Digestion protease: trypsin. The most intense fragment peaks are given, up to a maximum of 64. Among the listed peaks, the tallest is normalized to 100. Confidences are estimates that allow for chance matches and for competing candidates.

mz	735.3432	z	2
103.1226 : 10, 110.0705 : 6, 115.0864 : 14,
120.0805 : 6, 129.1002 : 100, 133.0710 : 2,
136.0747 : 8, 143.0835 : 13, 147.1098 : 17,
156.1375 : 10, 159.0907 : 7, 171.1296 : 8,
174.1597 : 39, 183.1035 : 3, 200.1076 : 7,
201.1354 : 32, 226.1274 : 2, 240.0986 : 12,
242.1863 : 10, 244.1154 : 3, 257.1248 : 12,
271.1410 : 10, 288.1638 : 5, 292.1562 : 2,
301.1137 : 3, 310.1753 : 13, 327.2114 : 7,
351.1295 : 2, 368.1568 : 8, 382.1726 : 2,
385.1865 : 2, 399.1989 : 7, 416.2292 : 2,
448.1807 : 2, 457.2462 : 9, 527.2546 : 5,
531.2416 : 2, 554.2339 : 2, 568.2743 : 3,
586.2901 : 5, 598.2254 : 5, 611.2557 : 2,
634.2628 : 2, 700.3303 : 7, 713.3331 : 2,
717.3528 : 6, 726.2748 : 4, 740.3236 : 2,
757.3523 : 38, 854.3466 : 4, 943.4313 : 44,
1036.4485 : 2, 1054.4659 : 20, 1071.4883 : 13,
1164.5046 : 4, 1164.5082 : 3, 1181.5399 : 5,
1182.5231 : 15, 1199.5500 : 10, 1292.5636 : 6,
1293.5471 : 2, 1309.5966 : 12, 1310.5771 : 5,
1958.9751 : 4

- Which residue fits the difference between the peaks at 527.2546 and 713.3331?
  The residue mass of tryptophan (W) is 186.0793, which matches the gap of 186.0785.

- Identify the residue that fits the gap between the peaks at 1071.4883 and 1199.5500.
  Observed difference: 128.0617. Matching residue: glutamine (Q). Residue mass: 128.0586.

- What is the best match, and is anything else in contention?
  AAQQQWGNEFYK (prob. 99%)

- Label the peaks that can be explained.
  - 310.1753: y2
- 457.2462: y3
- 586.2901: y4
- 700.3303: y5
- 757.3523: y6
- 943.4313: y7
- 1071.4883: y8
- 1199.5500: y9
- 143.0835: b2
- 271.1410: b3
- 399.1989: b4
- 527.2546: b5
- 713.3331: b6
- 568.2743: y4-H2O
- 740.3236: y6-NH3
- 1054.4659: y8-NH3
- 1181.5399: y9-H2O
- 1182.5231: y9-NH3
- 1309.5966: y10-H2O
- 1310.5771: y10-NH3
- 382.1726: b4-NH3
- 115.0864: a2
- 257.1248: internal QQ
- 301.1137: internal GNE
- 385.1865: internal QQQ
- 448.1807: internal GNEF
- 120.0805: F immonium
- 136.0747: Y immonium
- 159.0907: W immonium

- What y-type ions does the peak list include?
  y2, y3, y4, y5, y6, y7, y8 and y9.

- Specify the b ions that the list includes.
  b2, b3, b4, b5 and b6.